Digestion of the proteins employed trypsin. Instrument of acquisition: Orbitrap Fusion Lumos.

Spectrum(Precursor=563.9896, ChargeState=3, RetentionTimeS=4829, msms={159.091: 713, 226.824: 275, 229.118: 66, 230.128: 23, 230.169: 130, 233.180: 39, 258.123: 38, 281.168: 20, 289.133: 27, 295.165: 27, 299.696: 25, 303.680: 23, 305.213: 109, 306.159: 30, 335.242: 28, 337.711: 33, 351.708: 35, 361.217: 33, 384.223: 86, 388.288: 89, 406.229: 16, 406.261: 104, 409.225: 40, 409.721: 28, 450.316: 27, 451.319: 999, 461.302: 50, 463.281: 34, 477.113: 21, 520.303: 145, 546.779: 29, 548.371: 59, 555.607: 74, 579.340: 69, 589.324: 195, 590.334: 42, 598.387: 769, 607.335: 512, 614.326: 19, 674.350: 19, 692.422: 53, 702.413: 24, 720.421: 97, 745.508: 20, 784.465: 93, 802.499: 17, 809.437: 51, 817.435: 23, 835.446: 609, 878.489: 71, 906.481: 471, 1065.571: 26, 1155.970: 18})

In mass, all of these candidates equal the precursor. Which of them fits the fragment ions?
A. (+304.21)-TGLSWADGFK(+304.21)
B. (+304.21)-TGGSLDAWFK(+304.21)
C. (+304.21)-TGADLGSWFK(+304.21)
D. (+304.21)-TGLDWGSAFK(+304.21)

Answer: B
The number of matched b and y ions is 5 for A, 11 for B, 7 for C and 5 for D.

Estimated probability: 0.90
Explained peaks: y(1) 451.319, y(2) 598.387, imm(W) 159.091, b(6) 835.446, b(4) 607.335, b(7) 906.481, b(4)-H2O 589.324, b(3) 520.303, tag ion 305.213, b(1) 406.261, b(5) 720.421, y(3) 784.465, y(3)-NH3^2+ 384.223, a(7) 878.489, a(4) 579.340, int(LD) 229.118, a(5) 692.422, int(AW) 258.123, b(2) 463.281, y(2)^2+ 299.696, b(5)-H2O 702.413, b(6)-H2O 817.435, int(AW-CO) 230.128